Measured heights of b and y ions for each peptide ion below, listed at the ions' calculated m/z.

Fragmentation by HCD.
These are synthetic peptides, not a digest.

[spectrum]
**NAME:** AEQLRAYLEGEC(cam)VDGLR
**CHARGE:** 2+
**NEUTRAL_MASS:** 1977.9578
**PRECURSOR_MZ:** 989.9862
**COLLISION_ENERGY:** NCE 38
# Ion m/z	I	label
175.119	0.32	y1
201.087	0.10	b2
329.146	0.15	b3
345.224	1.00	y3
460.251	0.05	y4
598.331	0.09	b5
719.350	0.11	y6
889.946	0.20	y15++
905.415	0.26	y8
945.515	0.09	b8
1034.457	0.12	y9
1074.558	0.18	b9
1147.541	0.14	y10
1260.622	0.11	b11
1310.604	0.10	y11
1381.642	0.16	y12
1634.748	0.20	b14

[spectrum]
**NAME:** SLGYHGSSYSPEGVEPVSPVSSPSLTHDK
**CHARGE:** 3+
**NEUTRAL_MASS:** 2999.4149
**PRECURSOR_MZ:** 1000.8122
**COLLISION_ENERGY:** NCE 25
# Ion m/z	I	label
147.113	0.02	y1
201.123	0.02	b2
258.145	0.01	b3
262.140	0.03	y2
399.199	0.06	y3
486.243	0.02	y9++
500.246	0.09	y4
535.777	0.01	y10++
558.267	0.07	b5
568.754	0.01	b11++
584.304	0.31	y11++
613.330	0.02	y5
615.289	0.02	b6
627.820	0.39	y12++
633.275	0.03	b12++
661.786	0.27	b13++
677.354	0.01	y13++
700.362	0.01	y6
702.321	0.10	b7
711.320	0.24	b14++
725.880	1.00	y14++
775.842	0.36	b15++
789.353	0.03	b8
790.402	0.14	y15++
797.415	0.24	y7
824.368	0.12	b16++
839.936	0.02	y16++
868.447	0.04	y17++
873.902	0.09	b17++
884.447	0.14	y8
917.418	0.13	b18++
952.416	0.10	b9
965.945	0.02	b19++
971.479	0.29	y9
981.494	0.09	y19++
1015.479	0.02	b20++
1025.010	0.02	y20++
1039.448	0.34	b10
1058.995	0.01	b21++
1070.548	0.07	y10
1102.511	0.01	b22++
1151.037	0.01	b23++
1167.600	0.77	y11
1222.085	0.03	y24++
1254.632	0.41	y12
1265.543	0.13	b12
1290.614	0.01	y25++
1322.565	0.12	b13
1353.701	0.06	y13
1421.633	0.20	b14
1450.754	0.48	y14
1550.676	0.51	b15
1579.796	0.07	y15
1746.797	0.06	b17
1833.829	0.04	b18

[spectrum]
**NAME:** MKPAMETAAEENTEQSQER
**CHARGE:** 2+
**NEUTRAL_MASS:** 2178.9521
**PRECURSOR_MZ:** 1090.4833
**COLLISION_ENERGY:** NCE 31
# Ion m/z	I	label
175.119	0.22	y1
260.143	0.09	b2
304.162	0.08	y2
428.233	0.09	b4
432.220	0.08	y3
519.252	0.24	y4
647.311	0.24	y5
776.353	0.11	y6
860.400	0.11	b8
877.401	0.22	y7
931.438	0.09	b9
960.916	0.64	y17++
991.444	0.42	y8
1024.963	0.15	y18++
1120.487	0.60	y9
1249.529	0.73	y10
1303.566	0.10	b12
1320.566	1.00	y11
1391.603	0.71	y12
1492.651	0.72	y13
1621.694	0.30	y14
1752.734	0.24	y15
1823.771	0.12	y16
1920.824	0.31	y17

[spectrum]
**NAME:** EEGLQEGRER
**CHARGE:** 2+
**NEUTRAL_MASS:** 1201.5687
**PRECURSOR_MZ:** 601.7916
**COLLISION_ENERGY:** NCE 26
# Ion m/z	I	label
175.119	0.25	y1
259.092	0.05	b2
304.162	0.06	y2
316.114	0.05	b3
387.696	0.04	y6++
472.749	1.00	y8++
517.284	0.15	y4
537.270	0.81	y9++
646.327	0.04	y5
686.299	0.04	b6
774.385	0.04	y6
899.422	0.03	b8
944.491	0.03	y8
1028.464	0.31	b9

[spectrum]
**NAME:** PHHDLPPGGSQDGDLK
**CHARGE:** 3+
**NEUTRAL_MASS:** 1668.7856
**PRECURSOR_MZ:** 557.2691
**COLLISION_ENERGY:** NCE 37
# Ion m/z	I	label
147.113	0.81	y1
235.119	0.46	b2
260.197	0.60	y2
349.174	0.31	b6++
432.245	0.26	y4
487.205	0.96	b4
535.759	0.41	y11++
547.272	0.23	y5
600.289	0.99	b5
819.384	0.23	y8
876.406	0.67	y9
973.458	1.00	y10

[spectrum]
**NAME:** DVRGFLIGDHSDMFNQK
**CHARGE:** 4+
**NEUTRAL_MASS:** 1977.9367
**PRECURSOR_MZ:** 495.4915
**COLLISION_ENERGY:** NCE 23
# Ion m/z	I	label
147.113	0.04	y1
268.645	0.01	y4++
288.150	0.01	b5++
344.692	0.07	b6++
389.214	0.04	y3
401.235	0.02	b7++
428.225	0.01	b4
431.196	0.13	y11+++
468.891	0.02	y12+++
487.259	0.02	b9++
503.724	0.07	y8++
536.283	0.04	y4
561.238	0.04	y9++
575.294	0.42	b5
588.954	0.05	y15+++
589.748	1.00	y10++
646.290	0.74	y11++
656.818	0.03	b12++
667.323	0.03	y5
688.378	0.58	b6
702.832	0.08	y12++
722.338	0.01	b13++
782.350	0.01	y6
869.382	0.04	y7